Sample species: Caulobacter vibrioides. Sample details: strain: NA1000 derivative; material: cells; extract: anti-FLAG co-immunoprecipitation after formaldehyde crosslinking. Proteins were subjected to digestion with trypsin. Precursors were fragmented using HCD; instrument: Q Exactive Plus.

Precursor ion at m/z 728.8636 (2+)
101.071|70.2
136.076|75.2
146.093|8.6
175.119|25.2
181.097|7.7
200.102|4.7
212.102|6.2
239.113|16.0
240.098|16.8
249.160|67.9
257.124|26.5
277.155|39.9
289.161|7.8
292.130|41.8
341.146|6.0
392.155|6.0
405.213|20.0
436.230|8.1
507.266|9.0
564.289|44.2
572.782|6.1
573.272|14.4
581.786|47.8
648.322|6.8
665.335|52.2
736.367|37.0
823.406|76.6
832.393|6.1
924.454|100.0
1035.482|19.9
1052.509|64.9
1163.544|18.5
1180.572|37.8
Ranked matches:
1. IYQQTSATGAFNR (almost certain, 99%)
PTMs: none
Chemical formula: C63H97N19O21
Precursor mass error: +1.4 ppm
Share of listed intensity explained: 89%
Bonds covered: 11 of 12
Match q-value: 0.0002
Source protein: Uncharacterized protein (CCNA_00398, A0A0H3C6R0)
Protein's organism: Caulobacter vibrioides
Observed mass: 1455.713 Da
Specificity: one end was not made by the enzyme
Stretches of unproven order: I1-Y2
Peak identities: immonium Q (101.071), immonium Y (136.076), y1 (175.119), a2 (249.160), int QQ (257.124), b2 (277.155), y2 (289.161), int YQ (292.130), b3 (405.213), y3 (436.230), y4 (507.266), y5 (564.289), y11-H2O^2 (581.786), y6 (665.335), y7 (736.367), y8 (823.406), y9 (924.454), y10-NH3 (1035.482), y10 (1052.509), y11-NH3 (1163.544), y11 (1180.572)